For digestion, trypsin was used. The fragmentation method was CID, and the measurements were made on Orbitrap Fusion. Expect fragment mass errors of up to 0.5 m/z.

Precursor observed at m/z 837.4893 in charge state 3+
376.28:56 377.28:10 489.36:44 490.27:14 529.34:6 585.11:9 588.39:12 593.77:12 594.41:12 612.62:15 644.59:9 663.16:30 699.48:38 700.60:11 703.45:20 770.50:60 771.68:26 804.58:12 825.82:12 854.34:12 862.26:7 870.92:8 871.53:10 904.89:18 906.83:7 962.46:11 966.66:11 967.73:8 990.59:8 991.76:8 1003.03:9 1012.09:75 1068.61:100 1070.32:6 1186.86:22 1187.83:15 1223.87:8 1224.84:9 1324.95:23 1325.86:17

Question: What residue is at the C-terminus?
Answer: Residue: lysine (K).

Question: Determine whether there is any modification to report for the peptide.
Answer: Yes, this peptide has a TMT 6/10/11-plex tag on the N-terminus and a TMT 6/10/11-plex tag on K20.

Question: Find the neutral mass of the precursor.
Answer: Computed: 2509.446 Da. Method: (m/z − 1.00728) × 3.

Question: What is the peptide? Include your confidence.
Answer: (tmt)-SVLGIAPVQETPVDATDVIK(tmt)
Confidence: almost certain, 99%

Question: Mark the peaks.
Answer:
m/z 376.28: y1
m/z 377.28: y1 isotope
m/z 489.36: y2
m/z 490.27: y2 isotope
m/z 529.34: b3
m/z 588.39: y3
m/z 593.77: y9^2
m/z 612.62: b10^2
m/z 644.59: y10^2
m/z 663.16: b11^2
m/z 699.48: b5
m/z 700.60: b5 isotope
m/z 703.45: y4
m/z 770.50: b6
m/z 771.68: b6 isotope
m/z 804.58: y5
m/z 854.34: b15^2
m/z 870.92: y14^2
m/z 904.89: b16^2
m/z 906.83: y15^2
m/z 966.66: b8
m/z 967.73: b8 isotope
m/z 990.59: y7
m/z 1003.03: b18-18^2 or b18-17^2
m/z 1186.86: y9
m/z 1187.83: y9 isotope
m/z 1223.87: b10